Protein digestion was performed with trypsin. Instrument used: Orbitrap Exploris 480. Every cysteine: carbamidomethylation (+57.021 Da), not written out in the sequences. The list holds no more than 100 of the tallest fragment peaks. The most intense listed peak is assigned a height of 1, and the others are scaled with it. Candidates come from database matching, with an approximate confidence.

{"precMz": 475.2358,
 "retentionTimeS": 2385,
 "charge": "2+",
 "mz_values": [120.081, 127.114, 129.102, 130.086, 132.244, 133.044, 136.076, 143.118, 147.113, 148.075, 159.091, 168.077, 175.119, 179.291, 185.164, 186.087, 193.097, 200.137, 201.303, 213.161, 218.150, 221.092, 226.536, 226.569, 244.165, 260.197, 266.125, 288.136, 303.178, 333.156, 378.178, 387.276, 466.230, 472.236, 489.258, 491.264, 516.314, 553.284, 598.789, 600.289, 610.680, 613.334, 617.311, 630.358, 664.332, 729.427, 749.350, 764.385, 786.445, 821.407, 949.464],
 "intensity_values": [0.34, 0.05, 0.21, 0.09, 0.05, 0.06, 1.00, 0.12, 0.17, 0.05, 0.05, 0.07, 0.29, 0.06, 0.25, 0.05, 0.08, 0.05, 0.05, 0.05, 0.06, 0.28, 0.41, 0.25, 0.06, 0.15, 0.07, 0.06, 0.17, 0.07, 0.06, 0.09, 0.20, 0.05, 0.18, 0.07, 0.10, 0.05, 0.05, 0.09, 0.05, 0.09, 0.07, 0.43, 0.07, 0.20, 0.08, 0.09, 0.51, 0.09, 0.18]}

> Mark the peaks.
immonium F = 120.081, immonium W = 159.091, b2-H2O = 168.077, y1 = 175.119, b2 = 186.087, y3 = 303.178, b3 = 333.156, prec-H2O++ = 466.230, y4-NH3 = 472.236, y4 = 489.258, y5-NH3 = 600.289, y5 = 617.311, y6 = 764.385, y7 = 821.407, prec = 949.464

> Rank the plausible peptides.
QGFQWGAR
Estimated confidence: secure

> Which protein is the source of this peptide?
Calnexin (DAEQUDRAFT_808914, A0A165T5L9, Daedalea quercina), residues 783 to 790 (shared; other genes: 1).

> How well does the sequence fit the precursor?
m/z calculated: 475.2356. Resulting error: +0.5 ppm.